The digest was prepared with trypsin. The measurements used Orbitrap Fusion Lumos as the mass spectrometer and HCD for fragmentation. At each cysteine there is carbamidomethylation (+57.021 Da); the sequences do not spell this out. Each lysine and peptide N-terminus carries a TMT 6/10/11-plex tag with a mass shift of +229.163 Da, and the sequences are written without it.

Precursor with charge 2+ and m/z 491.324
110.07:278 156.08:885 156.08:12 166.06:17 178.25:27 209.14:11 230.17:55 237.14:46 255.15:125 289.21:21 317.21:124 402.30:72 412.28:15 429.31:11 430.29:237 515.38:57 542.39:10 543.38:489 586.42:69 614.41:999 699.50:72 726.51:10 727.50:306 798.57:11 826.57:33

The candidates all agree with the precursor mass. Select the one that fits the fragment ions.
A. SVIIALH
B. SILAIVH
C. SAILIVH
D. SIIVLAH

B. Count the b and y ions that match: 3 for A, 8 for B, 6 for C and 5 for D.

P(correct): 0.99
Fragment assignments: imm. H 110.07, y1 156.08, whole tag 230.17, y2-H2O 237.14, y2 255.15, a1 289.21, b1 317.21, a2 402.30, b2-H2O 412.28, b2 430.29, a3 515.38, b3 543.38, a4 586.42, b4 614.41, a5 699.50, b5 727.50, a6 798.57, b6 826.57